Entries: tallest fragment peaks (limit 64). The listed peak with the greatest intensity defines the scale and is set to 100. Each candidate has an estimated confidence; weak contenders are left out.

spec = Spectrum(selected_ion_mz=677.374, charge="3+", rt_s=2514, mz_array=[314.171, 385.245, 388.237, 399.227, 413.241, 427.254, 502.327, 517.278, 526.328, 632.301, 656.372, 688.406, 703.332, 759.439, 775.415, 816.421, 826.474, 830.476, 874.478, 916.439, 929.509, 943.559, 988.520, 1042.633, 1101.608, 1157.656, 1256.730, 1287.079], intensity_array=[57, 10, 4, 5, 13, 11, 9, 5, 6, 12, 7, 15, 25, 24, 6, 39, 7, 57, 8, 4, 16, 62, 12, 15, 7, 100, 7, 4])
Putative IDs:
1. FLQGPLFANIILADEVNR 99%
Chemical formula: C94H148N24O26; Theoretical neutral mass: 2029.0997 Da; Cleavages seen: 9 of 17; Organism: Myxococcus xanthus; Observed mass: 2029.100 Da; Order not shown by the fragments: F1-L6, F7-A8, V16-R18
What each peak is: y3 at 388.24, int. ILAD at 413.24, y4 at 517.28, y5 at 632.30, b6 at 656.37, y6 at 703.33, y7 at 816.42, b8 at 874.48, y8 at 929.51, b9 at 988.52, b10 at 1101.61

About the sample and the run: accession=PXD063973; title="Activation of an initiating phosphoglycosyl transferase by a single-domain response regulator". The material is from Myxococcus xanthus DK 1622. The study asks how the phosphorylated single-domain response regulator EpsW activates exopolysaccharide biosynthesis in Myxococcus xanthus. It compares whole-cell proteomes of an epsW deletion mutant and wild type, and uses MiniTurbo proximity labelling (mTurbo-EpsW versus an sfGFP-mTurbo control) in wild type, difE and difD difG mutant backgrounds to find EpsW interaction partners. Sample conditions: strain: DK1622 background; material: cells. Protease used: trypsin. Run on Orbitrap Exploris 480, fragmented with HCD.